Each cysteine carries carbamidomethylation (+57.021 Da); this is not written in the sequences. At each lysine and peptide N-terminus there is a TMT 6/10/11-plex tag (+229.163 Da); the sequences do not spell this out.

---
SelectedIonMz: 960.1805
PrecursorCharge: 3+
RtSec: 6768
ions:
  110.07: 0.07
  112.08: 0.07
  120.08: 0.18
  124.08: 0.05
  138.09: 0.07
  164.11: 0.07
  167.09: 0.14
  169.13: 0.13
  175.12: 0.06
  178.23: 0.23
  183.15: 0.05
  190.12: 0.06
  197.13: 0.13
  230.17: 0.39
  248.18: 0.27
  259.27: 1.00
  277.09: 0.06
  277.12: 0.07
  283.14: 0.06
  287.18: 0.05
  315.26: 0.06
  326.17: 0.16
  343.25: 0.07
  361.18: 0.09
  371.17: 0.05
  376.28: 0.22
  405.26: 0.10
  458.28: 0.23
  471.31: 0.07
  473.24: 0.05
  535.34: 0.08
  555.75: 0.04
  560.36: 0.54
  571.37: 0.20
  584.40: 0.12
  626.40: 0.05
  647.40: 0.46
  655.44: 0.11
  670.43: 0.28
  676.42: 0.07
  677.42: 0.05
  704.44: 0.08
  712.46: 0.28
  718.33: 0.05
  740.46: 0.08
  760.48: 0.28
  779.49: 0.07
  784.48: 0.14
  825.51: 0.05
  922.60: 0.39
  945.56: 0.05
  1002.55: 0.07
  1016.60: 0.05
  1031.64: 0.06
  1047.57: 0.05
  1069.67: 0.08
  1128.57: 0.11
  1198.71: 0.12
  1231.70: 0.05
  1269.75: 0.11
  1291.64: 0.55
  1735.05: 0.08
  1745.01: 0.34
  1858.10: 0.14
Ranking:
  IDIVNW[+31.9898]SSDPVEFVANALSPSK	90%
Modifications: dioxidation on W6
Molecular formula: C124[13C]8H206N28[15N]2O41
Monoisotopic mass: 2877.5166 Da
Precursor error: +1.1 ppm
Cleavages seen: 13 of 21
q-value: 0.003
Source protein: Transcription termination/antitermination protein NusA (nusA, P32727)
Position in protein: 270-291
Taxon: Bacillus subtilis
Residues the ladder does not order: S7-D9, P10-V14, N16-A17, P20-S21
Ion assignments: b9 (1291.64), y3 (560.36), y4 (647.40), intact tag (230.17), y5 (760.48), b4 (670.43), b2 (458.28), y1 (376.28), b3 (571.37), imm. F (120.08), int. PVE (326.17), b5 (784.48), b6 (1002.55), b1 (343.25), a1 (315.26), y7 (945.56), y8 (1016.60), int. PVEF (473.24)

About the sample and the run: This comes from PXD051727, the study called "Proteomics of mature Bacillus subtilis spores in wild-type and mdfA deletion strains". Sampled organism(s): Bacillus subtilis PY79. Conditions of this sample: strain: PY79; material: mature spores; extract: high pH reversed-phase peptide fraction; fraction: 7. Proteins were proteolysed with trypsin. Which instrument? Orbitrap Fusion.